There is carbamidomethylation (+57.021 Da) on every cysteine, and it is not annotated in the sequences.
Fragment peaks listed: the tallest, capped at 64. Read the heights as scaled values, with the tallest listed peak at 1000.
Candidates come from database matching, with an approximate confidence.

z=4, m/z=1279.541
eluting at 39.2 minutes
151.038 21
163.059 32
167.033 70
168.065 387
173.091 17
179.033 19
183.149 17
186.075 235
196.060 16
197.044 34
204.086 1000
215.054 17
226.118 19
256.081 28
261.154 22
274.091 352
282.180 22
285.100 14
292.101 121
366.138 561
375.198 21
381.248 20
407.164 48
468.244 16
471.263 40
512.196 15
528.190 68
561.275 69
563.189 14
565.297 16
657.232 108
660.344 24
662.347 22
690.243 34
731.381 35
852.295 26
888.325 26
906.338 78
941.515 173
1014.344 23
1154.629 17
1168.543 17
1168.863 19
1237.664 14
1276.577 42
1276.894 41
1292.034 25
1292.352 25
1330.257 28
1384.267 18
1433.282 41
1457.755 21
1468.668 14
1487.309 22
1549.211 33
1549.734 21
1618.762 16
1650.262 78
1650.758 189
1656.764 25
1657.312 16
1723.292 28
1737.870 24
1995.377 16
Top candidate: M(ox)HYDQSQPPYYN(HexNAc3Hex6Fuc1NeuAc1)VTAMNVPIAVWNGGK
Conf.: probable
Modified residues: oxidation on M1 and an N-glycan of composition HexNAc3Hex6Fuc1NeuAc1 on N12 | Calculated monoisotopic mass: 5114.1354 Da | Intensity explained: 81% | Bonds covered: 11 of 26 | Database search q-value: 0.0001 | Residues the ladder does not order: M1-H2, Y3-D4, Q5-Q7, P8-V13, T14-M16, N17-V18, P19-I20, G25-K27
Peak annotations:
- 204.086: HexNAc oxonium
- 366.138: HexHexNAc oxonium
- 168.065: HexNAc-2H2O oxonium
- 274.091: NeuAc-H2O oxonium
- 186.075: HexNAc-H2O oxonium
- 1650.758: Y1^2+ isotope
- 941.515: y9
- 292.101: NeuAc oxonium
- 657.232: HexHexNAcNeuAc oxonium
- 906.338: b7
- 1650.262: Y1^2+
- 561.275: y5
- 528.190: Hex2HexNAc oxonium
- 471.263: y9^2+
- 731.381: y7
- 1723.292: Y1+Fuc^2+
- 1330.257: Y5^3+
- 888.325: b7-18
- 660.344: y6
- 282.180: int. PIA
- 261.154: y3
- 1457.755: y14
- 375.198: y4
- 381.248: int. VPIA
- 226.118: int. QP
- 173.091: int. TA
- 1154.629: y11
- 512.196: HexHexNAcFuc oxonium
- 563.189: b4
- 285.100: b2

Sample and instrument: Peptides were generated by digestion with trypsin. Spectra were acquired by HCD fragmentation.